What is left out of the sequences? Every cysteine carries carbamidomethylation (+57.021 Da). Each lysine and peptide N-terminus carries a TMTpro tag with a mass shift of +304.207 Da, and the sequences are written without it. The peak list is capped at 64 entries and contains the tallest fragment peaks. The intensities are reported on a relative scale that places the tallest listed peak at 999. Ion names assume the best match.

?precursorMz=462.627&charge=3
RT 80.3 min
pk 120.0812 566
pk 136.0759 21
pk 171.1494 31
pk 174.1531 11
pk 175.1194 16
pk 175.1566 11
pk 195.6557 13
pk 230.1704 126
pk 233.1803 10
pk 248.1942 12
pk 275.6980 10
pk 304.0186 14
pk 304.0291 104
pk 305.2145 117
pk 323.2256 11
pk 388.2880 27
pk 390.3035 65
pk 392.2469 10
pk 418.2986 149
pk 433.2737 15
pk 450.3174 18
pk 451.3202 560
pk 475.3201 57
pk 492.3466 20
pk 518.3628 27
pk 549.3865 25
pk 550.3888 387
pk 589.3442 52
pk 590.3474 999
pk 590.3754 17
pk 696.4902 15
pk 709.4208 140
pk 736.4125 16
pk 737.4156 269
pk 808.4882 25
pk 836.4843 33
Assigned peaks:
451.3202	y1 +K
550.3888	y2 +V
275.6980	y2++
418.2986	b1 +I
475.3201	b2 +G
590.3474	b3 +D
737.4156	b4 +F
836.4843	b5 +V
390.3035	a1
709.4208	a4
808.4882	a5
120.0812	imm(F)
305.2145	cleaved tag
Best candidate: IGDFVVK, very strong, 99%
Mods: only the fixed ones
Monoisotopic mass: 1384.8575 Da
Cleavages seen: 6 of 6
Order not fixed by the main ion series: none

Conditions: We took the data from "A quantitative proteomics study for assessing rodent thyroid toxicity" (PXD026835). Taxon: Rattus norvegicus. Sample conditions: strain: Wistar (RjHan:WI), male; material: liver; fraction: 1. Cleavage enzyme: trypsin. Spectra from Q Exactive HF, fragmentation method HCD.